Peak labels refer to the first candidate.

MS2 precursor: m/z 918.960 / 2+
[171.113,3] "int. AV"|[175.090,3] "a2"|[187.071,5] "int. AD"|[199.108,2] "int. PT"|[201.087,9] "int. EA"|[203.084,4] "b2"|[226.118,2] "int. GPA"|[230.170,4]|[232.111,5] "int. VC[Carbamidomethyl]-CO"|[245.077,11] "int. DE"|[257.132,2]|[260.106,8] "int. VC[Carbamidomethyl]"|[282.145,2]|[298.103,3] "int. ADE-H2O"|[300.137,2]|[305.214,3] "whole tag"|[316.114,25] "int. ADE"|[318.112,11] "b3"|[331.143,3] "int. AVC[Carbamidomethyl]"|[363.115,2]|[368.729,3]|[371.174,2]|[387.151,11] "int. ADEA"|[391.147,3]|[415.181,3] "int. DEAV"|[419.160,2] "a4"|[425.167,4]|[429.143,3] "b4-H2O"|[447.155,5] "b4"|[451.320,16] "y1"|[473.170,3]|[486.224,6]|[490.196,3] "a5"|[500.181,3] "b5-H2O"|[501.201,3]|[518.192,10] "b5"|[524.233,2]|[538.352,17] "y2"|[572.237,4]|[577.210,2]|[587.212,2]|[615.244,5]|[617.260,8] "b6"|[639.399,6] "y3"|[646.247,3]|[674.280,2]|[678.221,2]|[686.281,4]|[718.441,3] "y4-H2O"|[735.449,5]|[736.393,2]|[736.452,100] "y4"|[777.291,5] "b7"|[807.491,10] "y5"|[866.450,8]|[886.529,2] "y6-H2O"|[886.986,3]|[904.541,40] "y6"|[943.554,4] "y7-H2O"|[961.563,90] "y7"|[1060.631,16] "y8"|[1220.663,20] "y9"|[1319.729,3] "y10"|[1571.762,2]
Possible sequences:
  MADEAVC[Carbamidomethyl]VGPAPTSK[TMTpro] | 99%
Formula: C71[13C]7H130N18[15N]2O26S2; Calculated mass: 1835.9082 Da; Cleavages seen: 13 of 14; Protein match: Propionyl-CoA carboxylase alpha chain, mitochondrial (Pcca, Q91ZA3); Position in protein: 101-115

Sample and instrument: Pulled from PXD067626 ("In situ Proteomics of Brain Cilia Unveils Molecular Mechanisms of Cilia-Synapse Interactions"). In terms of species, the sample is from Mus musculus. Recorded for this sample: extract: streptavidin-enriched biotinylated proteins; fraction: fraction 3. The proteins had been digested by trypsin. Tandem mass spectra were obtained by HCD.